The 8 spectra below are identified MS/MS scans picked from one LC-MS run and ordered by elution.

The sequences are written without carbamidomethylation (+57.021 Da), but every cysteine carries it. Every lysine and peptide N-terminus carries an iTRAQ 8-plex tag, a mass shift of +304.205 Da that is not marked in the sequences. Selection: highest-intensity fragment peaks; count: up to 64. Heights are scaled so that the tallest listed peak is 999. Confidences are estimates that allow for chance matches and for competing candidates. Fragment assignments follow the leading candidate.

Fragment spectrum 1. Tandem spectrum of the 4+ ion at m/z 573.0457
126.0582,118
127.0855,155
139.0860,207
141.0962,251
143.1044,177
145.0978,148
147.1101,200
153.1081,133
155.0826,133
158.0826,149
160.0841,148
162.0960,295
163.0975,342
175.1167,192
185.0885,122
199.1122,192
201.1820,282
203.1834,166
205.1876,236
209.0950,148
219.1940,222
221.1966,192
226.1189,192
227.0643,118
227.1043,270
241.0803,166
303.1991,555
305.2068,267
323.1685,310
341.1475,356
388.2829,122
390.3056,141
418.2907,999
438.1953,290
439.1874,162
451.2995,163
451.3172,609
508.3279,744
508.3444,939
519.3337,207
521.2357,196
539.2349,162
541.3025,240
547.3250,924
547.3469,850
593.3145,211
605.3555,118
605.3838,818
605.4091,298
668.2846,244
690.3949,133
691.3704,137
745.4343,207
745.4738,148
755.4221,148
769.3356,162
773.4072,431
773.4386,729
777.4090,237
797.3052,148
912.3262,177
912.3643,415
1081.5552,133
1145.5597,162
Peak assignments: y1 +K = 451.3172; y2 +G = 508.3444; y3 +P = 605.3838; y3^2 = 303.1991; b1 +L = 418.2907; b2 +E = 547.3469; b4 +PE = 773.4386; b4-18 = 755.4221; a1 = 390.3056; a4 = 745.4343; internal PPQ = 323.1685; internal PQD = 341.1475; internal PPQD = 438.1953; internal PPQDTE = 668.2846
Proposed sequence: LEPEPPQDTEEDPGK (probable)

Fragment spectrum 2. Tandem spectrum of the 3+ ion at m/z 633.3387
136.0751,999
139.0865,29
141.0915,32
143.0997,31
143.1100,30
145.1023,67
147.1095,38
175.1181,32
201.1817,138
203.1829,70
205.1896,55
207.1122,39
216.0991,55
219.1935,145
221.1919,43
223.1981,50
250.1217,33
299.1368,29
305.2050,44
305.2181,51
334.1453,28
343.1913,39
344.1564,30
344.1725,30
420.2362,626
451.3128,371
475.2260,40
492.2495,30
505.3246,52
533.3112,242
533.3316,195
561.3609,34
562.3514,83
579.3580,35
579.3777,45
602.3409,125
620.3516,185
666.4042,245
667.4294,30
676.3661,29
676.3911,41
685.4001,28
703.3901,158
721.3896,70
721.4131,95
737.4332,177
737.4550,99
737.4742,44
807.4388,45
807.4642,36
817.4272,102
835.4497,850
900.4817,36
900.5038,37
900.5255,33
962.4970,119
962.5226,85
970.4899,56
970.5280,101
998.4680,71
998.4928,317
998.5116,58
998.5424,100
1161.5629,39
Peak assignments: y1 +K = 451.3128; y2 +Q = 579.3777; y3 +S = 666.4042; y4 +A = 737.4550; y5 +Y = 900.5038; b1 +D = 420.2362; b2 +I = 533.3316; b3 +S = 620.3516; b4 +T = 721.4131; b5 +N = 835.4497; b6 +Y = 998.5116; b7 +Y = 1161.5629; y2-18 = 561.3609; y2-17 = 562.3514; b3-18 = 602.3409; b4-18 = 703.3901; b5-18 = 817.4272; a2 = 505.3246; internal TN = 216.0991; imm Y = 136.0751
Proposed sequence: DISTNYYASQK (secure)

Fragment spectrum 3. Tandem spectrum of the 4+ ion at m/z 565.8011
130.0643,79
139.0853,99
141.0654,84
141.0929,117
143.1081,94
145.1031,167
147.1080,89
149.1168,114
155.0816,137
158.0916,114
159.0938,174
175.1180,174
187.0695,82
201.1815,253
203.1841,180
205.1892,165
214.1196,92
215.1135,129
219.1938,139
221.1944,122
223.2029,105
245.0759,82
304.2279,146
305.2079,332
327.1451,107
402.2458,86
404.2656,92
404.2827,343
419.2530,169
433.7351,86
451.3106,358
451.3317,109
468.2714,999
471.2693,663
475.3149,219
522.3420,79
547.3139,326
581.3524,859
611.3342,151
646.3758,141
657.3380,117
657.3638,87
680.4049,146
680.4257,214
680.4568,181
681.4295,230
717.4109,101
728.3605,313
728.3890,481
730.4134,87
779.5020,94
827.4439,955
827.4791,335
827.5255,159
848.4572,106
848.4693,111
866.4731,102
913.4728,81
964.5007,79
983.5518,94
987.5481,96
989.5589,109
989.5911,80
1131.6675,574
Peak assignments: y1 +K = 451.3106; y2 +C = 611.3342; y5 +PGT = 866.4731; y5^2 = 433.7351; b1 +Y = 468.2714; b2 +L = 581.3524; b3 +V = 680.4257; b4 +V = 779.5020; y5-18 = 848.4572; cleaved tag = 305.2079
Proposed sequence: YLVVNADEGEPGTCK (probable)

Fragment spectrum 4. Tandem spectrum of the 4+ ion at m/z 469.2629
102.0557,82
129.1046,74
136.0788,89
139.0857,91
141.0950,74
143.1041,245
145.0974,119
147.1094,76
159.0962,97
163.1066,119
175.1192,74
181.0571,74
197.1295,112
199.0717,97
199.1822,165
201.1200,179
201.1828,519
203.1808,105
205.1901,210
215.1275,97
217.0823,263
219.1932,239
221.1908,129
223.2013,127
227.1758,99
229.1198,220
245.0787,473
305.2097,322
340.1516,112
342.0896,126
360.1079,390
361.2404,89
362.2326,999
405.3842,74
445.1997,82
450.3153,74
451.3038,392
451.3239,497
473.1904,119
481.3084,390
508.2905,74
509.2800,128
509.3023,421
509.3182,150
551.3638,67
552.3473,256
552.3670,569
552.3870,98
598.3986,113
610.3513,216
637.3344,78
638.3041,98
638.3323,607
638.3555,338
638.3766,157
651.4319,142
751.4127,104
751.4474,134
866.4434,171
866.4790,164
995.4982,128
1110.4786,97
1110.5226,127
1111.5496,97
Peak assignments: y1 +K = 451.3239; y2 +T = 552.3670; y3 +V = 651.4319; b1 +G = 362.2326; b2 +F = 509.3023; b3 +E = 638.3555; b5 +ID = 866.4434; b6 +E = 995.4982; b7 +D = 1110.5226; a2 = 481.3084; a3 = 610.3513; internal IDED = 473.1904; imm E = 102.0557; cleaved tag = 305.2097
Proposed sequence: GFEIDEDIVTK (secure)

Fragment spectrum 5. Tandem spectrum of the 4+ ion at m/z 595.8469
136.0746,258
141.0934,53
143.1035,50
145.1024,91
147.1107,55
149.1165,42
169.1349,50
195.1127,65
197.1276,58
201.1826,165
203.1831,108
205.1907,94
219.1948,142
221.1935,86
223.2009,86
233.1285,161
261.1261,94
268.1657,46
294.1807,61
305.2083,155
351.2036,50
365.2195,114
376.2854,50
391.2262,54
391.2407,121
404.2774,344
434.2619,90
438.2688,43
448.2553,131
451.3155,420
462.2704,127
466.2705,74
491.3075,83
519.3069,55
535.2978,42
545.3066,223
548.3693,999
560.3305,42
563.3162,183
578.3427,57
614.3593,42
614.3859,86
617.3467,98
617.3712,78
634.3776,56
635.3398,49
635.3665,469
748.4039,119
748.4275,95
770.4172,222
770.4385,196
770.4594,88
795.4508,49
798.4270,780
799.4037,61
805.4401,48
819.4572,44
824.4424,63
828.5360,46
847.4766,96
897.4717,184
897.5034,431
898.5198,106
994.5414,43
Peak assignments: y1 +K = 451.3155; y2 +P = 548.3693; b1 +V = 404.2774; b2 +S = 491.3075; b3 +S = 578.3427; b4 +G = 635.3665; b5 +Y = 798.4270; b6 +V = 897.5034; b7 +P = 994.5414; b3-18 = 560.3305; b4-18 = 617.3467; a1 = 376.2854; internal PP = 195.1127; internal VP = 197.1276; internal PVA = 268.1657; internal VPP = 294.1807; internal PPVA = 365.2195; internal PPPVA = 462.2704; internal PPPVAT = 563.3162; imm Y = 136.0746
Proposed sequence: VSSGYVPPPVATPYIPK (secure)

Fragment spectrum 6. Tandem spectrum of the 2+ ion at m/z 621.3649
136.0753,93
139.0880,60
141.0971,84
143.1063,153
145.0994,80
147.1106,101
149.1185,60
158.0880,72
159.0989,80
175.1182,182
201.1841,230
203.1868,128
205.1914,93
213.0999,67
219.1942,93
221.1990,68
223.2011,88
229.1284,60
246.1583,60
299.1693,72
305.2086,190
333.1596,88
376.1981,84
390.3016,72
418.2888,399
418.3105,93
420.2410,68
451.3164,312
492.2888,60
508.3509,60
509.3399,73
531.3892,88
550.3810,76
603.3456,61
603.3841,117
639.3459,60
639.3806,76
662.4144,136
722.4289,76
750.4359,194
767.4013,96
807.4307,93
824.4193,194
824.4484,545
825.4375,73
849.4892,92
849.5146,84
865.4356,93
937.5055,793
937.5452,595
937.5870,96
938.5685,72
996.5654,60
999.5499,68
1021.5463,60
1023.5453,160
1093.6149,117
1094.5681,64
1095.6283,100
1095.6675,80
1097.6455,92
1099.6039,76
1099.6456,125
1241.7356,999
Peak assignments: y1 +R = 175.1182; y2 +A = 246.1583; y4 +VF = 492.2888; y7 +GQF = 824.4484; b1 +I = 418.2888; b3 +GQ = 603.3841; b4 +F = 750.4359; b5 +V = 849.5146; b6 +F = 996.5654; y2-17 = 229.1284; y3-17 = 376.1981; y7-17 = 807.4307; a1 = 390.3016; cleaved tag = 305.2086
Proposed sequence: IGQFVFAR (secure)

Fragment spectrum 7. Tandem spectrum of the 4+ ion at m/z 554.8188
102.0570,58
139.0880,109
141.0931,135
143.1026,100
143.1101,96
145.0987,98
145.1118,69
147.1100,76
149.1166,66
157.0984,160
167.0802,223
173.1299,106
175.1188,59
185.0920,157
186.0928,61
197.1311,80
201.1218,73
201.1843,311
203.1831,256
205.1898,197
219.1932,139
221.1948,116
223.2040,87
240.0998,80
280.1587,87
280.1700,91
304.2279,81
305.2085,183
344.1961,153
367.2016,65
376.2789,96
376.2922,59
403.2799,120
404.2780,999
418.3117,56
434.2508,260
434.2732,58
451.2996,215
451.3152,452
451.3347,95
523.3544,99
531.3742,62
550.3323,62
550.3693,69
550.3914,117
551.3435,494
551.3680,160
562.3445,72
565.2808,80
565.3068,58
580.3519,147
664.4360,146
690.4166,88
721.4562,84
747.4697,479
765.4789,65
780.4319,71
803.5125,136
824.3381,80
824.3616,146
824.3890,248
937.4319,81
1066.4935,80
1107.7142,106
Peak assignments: y1 +K = 451.3152; y2 +E = 580.3519; y4 +AE = 780.4319; b1 +V = 404.2780; b2 +F = 551.3435; b3 +L = 664.4360; b4 +T = 765.4789; y2-18 = 562.3445; b4-18 = 747.4697; a1 = 376.2922; a2 = 523.3544; cleaved tag = 305.2085
Proposed sequence: VFLTVPSLSSTAEEK (secure)

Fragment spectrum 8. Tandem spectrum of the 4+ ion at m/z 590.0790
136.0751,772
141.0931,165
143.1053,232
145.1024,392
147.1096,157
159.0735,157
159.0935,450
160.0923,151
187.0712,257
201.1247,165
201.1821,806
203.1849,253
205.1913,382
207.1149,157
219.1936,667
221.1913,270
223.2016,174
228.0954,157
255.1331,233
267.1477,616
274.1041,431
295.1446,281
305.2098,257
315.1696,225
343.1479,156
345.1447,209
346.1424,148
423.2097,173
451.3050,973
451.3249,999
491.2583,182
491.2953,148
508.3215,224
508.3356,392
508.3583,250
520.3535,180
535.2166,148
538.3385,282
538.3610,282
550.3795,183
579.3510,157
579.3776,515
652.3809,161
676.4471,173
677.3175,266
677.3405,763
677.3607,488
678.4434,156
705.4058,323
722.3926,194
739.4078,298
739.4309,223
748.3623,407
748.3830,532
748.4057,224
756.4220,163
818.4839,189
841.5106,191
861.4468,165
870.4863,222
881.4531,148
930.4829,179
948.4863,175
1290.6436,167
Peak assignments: y1 +K = 451.3249; y2 +G = 508.3356; y3 +A = 579.3776; y4 +V = 678.4434; y5 +Y = 841.5106; y11^2 = 705.4058; b4 = 677.3405; b5 +A = 748.3830; b6 +L = 861.4468; b7 +S = 948.4863; b11 = 1290.6436; b7-18 = 930.4829; imm Y = 136.0751; cleaved tag = 305.2098
Proposed sequence: GEADALSLDGGLIYVAGK (secure)

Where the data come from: The biological material was derived from Felis catus. The sample: time: 7 days post-infection. Protease for the digest: trypsin. Note that the instrument was TripleTOF 5600.